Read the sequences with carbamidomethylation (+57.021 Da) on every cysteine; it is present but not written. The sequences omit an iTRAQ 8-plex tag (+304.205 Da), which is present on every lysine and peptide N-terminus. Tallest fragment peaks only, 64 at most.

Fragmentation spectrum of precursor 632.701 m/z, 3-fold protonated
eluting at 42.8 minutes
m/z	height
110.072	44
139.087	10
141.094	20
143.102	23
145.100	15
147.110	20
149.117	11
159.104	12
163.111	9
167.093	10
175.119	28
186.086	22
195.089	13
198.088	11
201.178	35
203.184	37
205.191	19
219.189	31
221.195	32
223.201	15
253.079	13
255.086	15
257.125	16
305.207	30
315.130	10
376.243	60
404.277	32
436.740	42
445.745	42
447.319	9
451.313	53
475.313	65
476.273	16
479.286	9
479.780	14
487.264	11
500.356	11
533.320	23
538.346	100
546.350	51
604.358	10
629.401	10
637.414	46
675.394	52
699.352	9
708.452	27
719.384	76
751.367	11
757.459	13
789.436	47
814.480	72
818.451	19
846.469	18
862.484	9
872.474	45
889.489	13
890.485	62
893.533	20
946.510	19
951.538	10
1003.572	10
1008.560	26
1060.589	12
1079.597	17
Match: AVAENTLGQAVSK, probability 99%
Molecular formula: C68[13C]14H142N22[15N]2O26
Matched intensity: 41%
Backbone bonds with an ion: 12 of 12
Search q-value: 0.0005
Neutral mass: 1895.081 Da
Residues the ladder does not order: none
Fragment matches:
GQA internal 257.13
AEN internal 315.13
b1 376.24
a2 447.32
y1 451.31
b2 475.31
y2 538.35
b3 546.35
y3 637.41
b4 675.39
y4 708.45
b5 789.44
a6 862.48
b6-H2O 872.47
b6 890.49
y6 893.53
b7 1003.57
b8 1060.59

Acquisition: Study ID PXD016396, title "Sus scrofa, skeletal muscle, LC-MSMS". Sample from Sus scrofa domesticus. Weaned piglets were fed a control diet (1.31% lysine), a lysine-deficient diet (0.83%), or a lysine-deficient diet followed by rescue with the control level, to test whether satellite cells and the mTORC1 pathway mediate lysine-driven muscle growth. Longissimus dorsi muscle from day 28 was analysed by 8-plex iTRAQ proteomics, with the three diet groups multiplexed in each run. Enzymatic digestion was performed using trypsin. Run on Orbitrap Fusion, fragmented with HCD.